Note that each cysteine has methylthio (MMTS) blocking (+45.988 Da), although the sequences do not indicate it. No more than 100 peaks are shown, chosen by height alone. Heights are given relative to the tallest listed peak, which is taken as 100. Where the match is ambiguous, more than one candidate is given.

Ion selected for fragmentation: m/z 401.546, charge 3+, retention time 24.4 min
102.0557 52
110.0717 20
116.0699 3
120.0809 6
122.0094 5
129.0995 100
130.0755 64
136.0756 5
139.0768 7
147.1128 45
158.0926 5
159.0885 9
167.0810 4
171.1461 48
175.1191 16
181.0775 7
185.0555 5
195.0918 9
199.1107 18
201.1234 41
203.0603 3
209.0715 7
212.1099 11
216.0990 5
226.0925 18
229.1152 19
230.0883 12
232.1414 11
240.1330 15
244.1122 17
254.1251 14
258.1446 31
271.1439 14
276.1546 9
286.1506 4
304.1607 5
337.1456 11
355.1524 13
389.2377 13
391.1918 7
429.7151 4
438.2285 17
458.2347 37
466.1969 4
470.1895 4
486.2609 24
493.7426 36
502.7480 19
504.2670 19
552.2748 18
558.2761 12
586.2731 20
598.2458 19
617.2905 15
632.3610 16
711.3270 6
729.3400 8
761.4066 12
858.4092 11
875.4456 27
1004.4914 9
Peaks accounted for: 102.0557 = immonium E, 147.1128 = y(1), 171.1461 = a(2), 258.1446 = y(2)-H2O, 276.1546 = y(2), 389.2377 = y(3), 429.7151 = y(7)-NH3++, 438.2285 = y(7)++, 486.2609 = y(4)-H2O, 493.7426 = y(8)-H2O++, 502.7480 = y(8)++, 504.2670 = y(4), 552.2748 = y(9)++, 632.3610 = y(5), 761.4066 = y(6), 858.4092 = y(7)-NH3, 875.4456 = y(7), 1004.4914 = y(8)
Best hit: VVENEKDLEK [very high, 99%]
Molecular formula: C51H87N13O20 | Calculated monoisotopic mass: 1201.6190 Da | Explained intensity: 39% | Bonds covered: 9 of 9 | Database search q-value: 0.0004 | Observed mass: 1201.616 Da | Residues the ladder does not order: none

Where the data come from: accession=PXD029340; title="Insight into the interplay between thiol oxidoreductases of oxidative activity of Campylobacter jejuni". Organism: Campylobacter jejuni subsp. jejuni 81116. The sample: strain: 81116; genome: CP000814; material: cells; extract: periplasmic proteins (osmotic shock, TCA precipitation); medium: BHI with 5% fetal bovine serum; time: 16-18 h; setting: microaerobic, 37 °C. enzyme=trypsin. The data come from Q Exactive.